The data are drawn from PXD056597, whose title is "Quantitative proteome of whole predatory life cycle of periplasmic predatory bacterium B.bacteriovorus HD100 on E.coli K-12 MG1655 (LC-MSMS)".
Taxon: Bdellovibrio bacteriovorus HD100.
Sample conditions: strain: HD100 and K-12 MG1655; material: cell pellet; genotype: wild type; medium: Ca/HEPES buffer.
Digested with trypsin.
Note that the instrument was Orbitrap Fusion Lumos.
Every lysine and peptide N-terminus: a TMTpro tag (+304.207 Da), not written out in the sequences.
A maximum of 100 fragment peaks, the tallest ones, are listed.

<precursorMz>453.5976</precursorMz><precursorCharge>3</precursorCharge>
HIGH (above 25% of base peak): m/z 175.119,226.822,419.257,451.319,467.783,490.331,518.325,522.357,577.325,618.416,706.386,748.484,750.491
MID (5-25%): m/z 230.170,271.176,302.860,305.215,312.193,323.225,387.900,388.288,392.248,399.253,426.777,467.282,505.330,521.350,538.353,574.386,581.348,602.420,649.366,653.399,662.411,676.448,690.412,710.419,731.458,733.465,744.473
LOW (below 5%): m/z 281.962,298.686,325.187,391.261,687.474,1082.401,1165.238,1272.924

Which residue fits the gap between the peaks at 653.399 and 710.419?
The spacing of 57.020 matches glycine (G), whose residue mass is 57.021.

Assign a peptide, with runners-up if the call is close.
NVMGMAK
Estimated probability: 99%
Competing matches: none

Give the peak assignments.
y1 +K 451.319, y2 +A 522.357, y3 +M 653.399, y4 +G 710.419, b1 +N 419.257, b2 +V 518.325, b3 +M 649.366, b4 +G 706.386, y2-NH3 505.330, a1 391.261, a2 490.331, cleaved tag 305.215

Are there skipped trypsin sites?
None present.

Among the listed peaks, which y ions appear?
y1, y2, y3 and y4.